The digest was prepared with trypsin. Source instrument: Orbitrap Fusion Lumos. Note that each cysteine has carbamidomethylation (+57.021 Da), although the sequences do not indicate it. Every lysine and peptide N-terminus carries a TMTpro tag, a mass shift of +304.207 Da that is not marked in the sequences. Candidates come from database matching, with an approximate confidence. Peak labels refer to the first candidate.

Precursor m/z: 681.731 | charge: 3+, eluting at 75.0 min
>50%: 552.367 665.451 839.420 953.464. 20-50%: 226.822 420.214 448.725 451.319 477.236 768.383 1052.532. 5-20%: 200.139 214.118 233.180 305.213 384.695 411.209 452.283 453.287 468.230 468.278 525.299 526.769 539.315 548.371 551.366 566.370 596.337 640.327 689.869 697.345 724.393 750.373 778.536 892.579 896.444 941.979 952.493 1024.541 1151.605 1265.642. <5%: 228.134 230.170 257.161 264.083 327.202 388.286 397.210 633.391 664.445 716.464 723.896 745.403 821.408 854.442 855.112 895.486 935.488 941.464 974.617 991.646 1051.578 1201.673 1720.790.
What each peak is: 552.367 [y2], 953.464 [b8], 665.451 [y3], 839.420 [b6], 1052.532 [b9], 451.319 [y1], 768.383 [b5], 640.327 [b3], 697.345 [b4], 892.579 [y5], 214.118 [internal VN], 778.536 [y4], 468.278 [b1], 1151.605 [b10], 896.444 [b7], 305.213 [whole tag], 1265.642 [b11], 1024.541 [a9], 200.139 [internal NI-28], 750.373 [b5-18], 525.299 [b2], 991.646 [y6], 228.134 [internal NI], 327.202 [internal VNI], 821.408 [b6-18], 974.617 [y6-17]
Suggested sequence: YGN[Deamidated]GAAGGVVNIITK [99%]
Modifications: deamidation on N3
Formula: C79[13C]14H153N19[15N]4O27
Neutral mass: 2042.171 Da
Order not fixed by the main ion series: none